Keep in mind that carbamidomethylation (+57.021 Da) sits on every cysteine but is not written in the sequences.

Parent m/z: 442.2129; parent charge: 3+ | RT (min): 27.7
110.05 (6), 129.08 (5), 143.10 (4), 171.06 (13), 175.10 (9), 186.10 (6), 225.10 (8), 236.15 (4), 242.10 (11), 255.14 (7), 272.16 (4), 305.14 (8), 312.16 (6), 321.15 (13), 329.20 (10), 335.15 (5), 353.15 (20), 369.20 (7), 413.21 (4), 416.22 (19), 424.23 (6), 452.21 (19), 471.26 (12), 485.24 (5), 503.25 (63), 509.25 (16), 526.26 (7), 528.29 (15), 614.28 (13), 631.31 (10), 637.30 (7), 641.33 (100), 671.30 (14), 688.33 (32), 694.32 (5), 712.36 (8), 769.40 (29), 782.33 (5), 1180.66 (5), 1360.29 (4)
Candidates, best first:
1. HSQVGQGQSSGPR | 99%
Elemental formula: C52H85N21O20
Precursor mass error: -8.4 ppm
Backbone bonds with an ion: 9 of 12
Protein match: Filaggrin (FLG, P20930)
Order taken from the database: H1-S2, G11-R13
Assignments: 225.10 is b2+ | 255.14 is y2-NH3+ | 329.20 is y3+ | 335.15 is b3-H2O+ | 353.15 is b3+ | 416.22 is y4+ | 424.23 is a4+ | 452.21 is b4+ | 485.24 is y5-H2O+ | 503.25 is y5+ | 509.25 is b5+ | 614.28 is y6-NH3+ | 631.31 is y6+ | 637.30 is b6+ | 671.30 is y7-NH3+ | 688.33 is y7+ | 694.32 is b7+

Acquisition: Sample origin: Homo sapiens. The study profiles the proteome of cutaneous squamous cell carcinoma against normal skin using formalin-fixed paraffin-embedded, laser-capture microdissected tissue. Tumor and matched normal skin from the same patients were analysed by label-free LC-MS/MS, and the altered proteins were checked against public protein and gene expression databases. Conditions of this sample: material: skin tissue, formalin-fixed paraffin-embedded, laser-capture microdissected; clinical group: normal skin. Peptides were produced with trypsin as the protease. What were the spectra measured on? LTQ Orbitrap.